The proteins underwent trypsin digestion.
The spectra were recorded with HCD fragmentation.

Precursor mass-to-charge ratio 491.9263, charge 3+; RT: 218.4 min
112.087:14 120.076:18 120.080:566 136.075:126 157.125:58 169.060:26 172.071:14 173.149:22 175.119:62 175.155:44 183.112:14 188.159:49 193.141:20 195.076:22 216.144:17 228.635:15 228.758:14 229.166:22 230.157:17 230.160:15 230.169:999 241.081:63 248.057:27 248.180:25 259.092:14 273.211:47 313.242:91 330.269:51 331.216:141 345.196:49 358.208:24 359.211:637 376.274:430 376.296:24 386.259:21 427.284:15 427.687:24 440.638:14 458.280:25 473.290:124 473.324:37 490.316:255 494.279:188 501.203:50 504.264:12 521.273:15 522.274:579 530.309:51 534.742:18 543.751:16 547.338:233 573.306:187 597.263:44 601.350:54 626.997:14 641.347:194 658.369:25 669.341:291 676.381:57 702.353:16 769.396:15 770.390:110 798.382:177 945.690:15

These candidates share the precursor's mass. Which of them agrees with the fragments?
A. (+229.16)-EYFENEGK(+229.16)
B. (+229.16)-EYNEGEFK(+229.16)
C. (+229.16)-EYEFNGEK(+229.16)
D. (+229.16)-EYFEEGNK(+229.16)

D, which is (+229.16)-EYFEEGNK(+229.16). b and y ion matches: 6 for A, 3 for B, 5 for C and 8 for D.

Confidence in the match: 99%
Marked peaks: [(230.169, "tag ion"), (359.211, "b1+"), (522.274, "b2+"), (120.080, "Imm-F"), (376.274, "y1+"), (669.341, "b3+"), (490.316, "y2+"), (547.338, "y3+"), (641.347, "a3+"), (494.279, "a2+"), (798.382, "b4+"), (331.216, "a1+"), (136.075, "Imm-Y"), (473.290, "y2-NH3+"), (770.390, "a4+"), (241.081, "internal EE-H2O"), (676.381, "y4+"), (530.309, "y3-NH3+"), (658.369, "y4-H2O+"), (259.092, "internal EE"), (172.071, "internal GN"), (504.264, "b2-H2O+")]